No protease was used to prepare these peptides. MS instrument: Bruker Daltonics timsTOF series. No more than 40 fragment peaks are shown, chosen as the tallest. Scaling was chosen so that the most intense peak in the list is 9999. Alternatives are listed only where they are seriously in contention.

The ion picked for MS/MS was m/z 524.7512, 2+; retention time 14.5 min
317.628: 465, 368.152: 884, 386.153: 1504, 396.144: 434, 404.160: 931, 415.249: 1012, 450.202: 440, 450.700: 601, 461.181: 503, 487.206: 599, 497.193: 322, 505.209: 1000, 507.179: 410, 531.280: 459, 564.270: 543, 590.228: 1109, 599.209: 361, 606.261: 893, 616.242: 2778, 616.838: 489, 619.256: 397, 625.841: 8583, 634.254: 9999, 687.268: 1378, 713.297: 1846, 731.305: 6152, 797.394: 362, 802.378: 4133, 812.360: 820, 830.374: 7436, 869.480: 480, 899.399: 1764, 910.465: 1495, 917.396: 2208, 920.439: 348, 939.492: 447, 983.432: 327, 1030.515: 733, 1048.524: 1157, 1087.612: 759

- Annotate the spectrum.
  b5^2 = 317.628, int EHT = 368.152, b3-18 = 386.153, b3 = 404.160, y4 = 415.249, b8-18^2 = 450.202, b4-18 = 487.206, int EHTE = 497.193, b4 = 505.209, a5 = 606.261, b5-18 = 616.242, b5 = 634.254, b6-18 = 713.297, b6 = 731.305, a7 = 802.378, b7-18 = 812.360, b7 = 830.374, b8-18 = 899.399, b8 = 917.396

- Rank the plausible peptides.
  HEHTEPVSL, probability 99%

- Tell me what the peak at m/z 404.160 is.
  m/z 404.160, ion b3, the first 3 residues (HEH), charge 1+.